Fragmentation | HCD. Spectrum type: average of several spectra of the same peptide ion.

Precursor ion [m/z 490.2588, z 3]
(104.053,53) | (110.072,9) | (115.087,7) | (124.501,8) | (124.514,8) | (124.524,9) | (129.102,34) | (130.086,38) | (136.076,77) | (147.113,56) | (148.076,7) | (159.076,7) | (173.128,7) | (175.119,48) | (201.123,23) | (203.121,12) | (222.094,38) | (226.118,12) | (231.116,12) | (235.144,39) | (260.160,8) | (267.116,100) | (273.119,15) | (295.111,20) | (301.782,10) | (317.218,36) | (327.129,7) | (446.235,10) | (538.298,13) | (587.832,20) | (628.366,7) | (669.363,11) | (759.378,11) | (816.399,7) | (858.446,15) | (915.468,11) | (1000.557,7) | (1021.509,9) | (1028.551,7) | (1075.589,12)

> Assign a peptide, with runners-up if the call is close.
MYVYQRPVDGLK, confident

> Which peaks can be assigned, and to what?
immonium M	104.053
y1-H2O	129.102
y1-NH3	130.086
immonium Y	136.076
y1	147.113
a2	267.116
b2	295.111
y3	317.218
y9^2	538.298
y10^2	587.832
y6	628.366
y11^2	669.363
y9	1075.589

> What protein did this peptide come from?
Gamma-glutamylcyclotransferase family protein YtfP (ytfP, P0AE48), residues 90 to 101.

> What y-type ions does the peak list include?
y1, y3, y6, y9, y10 and y11.

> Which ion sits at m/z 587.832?
The signal at m/z 587.832 corresponds to y10^2, namely the last 10 residues (VYQRPVDGLK), charge 2+.

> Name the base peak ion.
Ion: a2. m/z: 267.116. Corresponds to the first 2 residues (MY), charge 1+, minus CO.